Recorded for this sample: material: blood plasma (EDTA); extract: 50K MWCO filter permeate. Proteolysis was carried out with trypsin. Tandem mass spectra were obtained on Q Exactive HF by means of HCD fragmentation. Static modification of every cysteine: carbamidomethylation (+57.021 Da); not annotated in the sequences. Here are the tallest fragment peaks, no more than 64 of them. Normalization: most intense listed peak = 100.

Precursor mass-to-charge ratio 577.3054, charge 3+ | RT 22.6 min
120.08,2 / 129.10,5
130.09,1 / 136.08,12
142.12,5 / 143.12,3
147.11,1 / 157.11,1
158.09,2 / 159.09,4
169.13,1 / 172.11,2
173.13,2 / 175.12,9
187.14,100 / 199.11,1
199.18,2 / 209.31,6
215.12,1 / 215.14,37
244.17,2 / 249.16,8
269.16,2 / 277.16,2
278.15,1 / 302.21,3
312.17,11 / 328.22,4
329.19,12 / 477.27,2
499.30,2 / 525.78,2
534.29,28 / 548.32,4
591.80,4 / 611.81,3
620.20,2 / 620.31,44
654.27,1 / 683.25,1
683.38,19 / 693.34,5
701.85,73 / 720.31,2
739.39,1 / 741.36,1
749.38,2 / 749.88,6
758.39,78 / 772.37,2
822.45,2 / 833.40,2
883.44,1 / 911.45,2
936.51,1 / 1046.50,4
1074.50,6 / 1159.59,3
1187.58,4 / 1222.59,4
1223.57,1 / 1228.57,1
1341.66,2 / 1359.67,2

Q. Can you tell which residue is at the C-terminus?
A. Arginine (R).

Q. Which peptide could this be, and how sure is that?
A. TIIYGDNNRPSGIPGR, near certain, 99%

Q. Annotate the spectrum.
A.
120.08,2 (n/a) / 129.10,5 (n/a)
130.09,1 (n/a) / 136.08,12 (Y immonium)
142.12,5 (n/a) / 143.12,3 (n/a)
147.11,1 (n/a) / 157.11,1 (y1-H2O)
158.09,2 (y1-NH3) / 159.09,4 (n/a)
169.13,1 (n/a) / 172.11,2 (n/a)
173.13,2 (n/a) / 175.12,9 (y1)
187.14,100 (a2) / 199.11,1 (n/a)
199.18,2 (n/a) / 209.31,6 (n/a)
215.12,1 (n/a) / 215.14,37 (b2)
244.17,2 (n/a) / 249.16,8 (int IY-CO)
269.16,2 (n/a) / 277.16,2 (int IY)
278.15,1 (n/a) / 302.21,3 (n/a)
312.17,11 (y3-NH3) / 328.22,4 (b3)
329.19,12 (y3) / 477.27,2 (y9++)
499.30,2 (y5) / 525.78,2 (y10-NH3++)
534.29,28 (y10++) / 548.32,4 (n/a)
591.80,4 (y11++) / 611.81,3 (y12-NH3++)
620.20,2 (n/a) / 620.31,44 (y12++)
654.27,1 (n/a) / 683.25,1 (n/a)
683.38,19 (y7) / 693.34,5 (y13-NH3++)
701.85,73 (y13++) / 720.31,2 (n/a)
739.39,1 (n/a) / 741.36,1 (n/a)
749.38,2 (y14-H2O++) / 749.88,6 (n/a)
758.39,78 (y14++) / 772.37,2 (n/a)
822.45,2 (y8-NH3) / 833.40,2 (n/a)
883.44,1 (n/a) / 911.45,2 (n/a)
936.51,1 (n/a) / 1046.50,4 (n/a)
1074.50,6 (n/a) / 1159.59,3 (n/a)
1187.58,4 (n/a) / 1222.59,4 (y12-NH3)
1223.57,1 (n/a) / 1228.57,1 (n/a)
1341.66,2 (n/a) / 1359.67,2 (n/a)